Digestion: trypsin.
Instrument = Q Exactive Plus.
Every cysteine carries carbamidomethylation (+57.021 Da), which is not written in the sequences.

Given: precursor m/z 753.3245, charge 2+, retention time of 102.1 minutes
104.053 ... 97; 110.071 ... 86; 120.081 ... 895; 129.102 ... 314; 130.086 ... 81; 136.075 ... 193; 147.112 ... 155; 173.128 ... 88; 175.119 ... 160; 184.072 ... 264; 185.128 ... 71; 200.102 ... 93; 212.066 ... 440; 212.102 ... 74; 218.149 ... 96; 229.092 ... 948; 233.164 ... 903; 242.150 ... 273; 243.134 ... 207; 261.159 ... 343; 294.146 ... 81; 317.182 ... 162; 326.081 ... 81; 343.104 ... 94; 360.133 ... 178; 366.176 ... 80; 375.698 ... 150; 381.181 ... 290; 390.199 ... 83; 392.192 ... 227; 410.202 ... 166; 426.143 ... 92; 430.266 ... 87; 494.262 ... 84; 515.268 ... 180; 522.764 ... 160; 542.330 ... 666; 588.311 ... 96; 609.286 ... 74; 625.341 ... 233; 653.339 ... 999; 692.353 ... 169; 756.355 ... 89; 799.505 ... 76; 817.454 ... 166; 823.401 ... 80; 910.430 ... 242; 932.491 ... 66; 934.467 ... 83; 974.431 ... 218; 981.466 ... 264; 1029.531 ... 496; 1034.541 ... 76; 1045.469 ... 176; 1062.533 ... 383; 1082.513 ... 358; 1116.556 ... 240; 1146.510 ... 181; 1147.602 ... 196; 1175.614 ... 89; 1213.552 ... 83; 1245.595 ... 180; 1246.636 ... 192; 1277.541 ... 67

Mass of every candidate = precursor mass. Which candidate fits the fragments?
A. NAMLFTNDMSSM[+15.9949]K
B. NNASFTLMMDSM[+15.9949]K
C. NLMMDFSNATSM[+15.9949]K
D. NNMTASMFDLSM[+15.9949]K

Candidate D, NNMTASMFDLSM[+15.9949]K. Matched b and y ions per candidate: 3 for A, 5 for B, 3 for C and 12 for D.

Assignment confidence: high
Marked peaks: 229.092 is b2, 120.081 is immonium F, 212.066 is b2-NH3, 1082.513 is y10-CH4SO, 129.102 is y1-H2O, 381.181 is y3, 981.466 is y9-CH4SO, 910.430 is y8-CH4SO, 974.431 is y8, 1146.510 is y10, 360.133 is b3, 1045.469 is y9, 692.353 is y6-CH4SO, 317.182 is y3-CH4SO, 147.112 is y1, 104.053 is immonium M, 343.104 is b3-NH3, 756.355 is y6, 430.266 is y4-CH4SO, 494.262 is y4, 1213.552 is y11-CH4SO, 130.086 is y1-NH3, 294.146 is y2, 823.401 is y7-CH4SO, 609.286 is y5, 1277.541 is y11
Apparently also in the isolation window: FLESPDFQPNIAK (2+), giving 218.149 is y2, 261.159 is b2, 390.199 is b3, 542.330 is y5, 817.454 is y7, 1029.531 is y9, 1116.556 is y10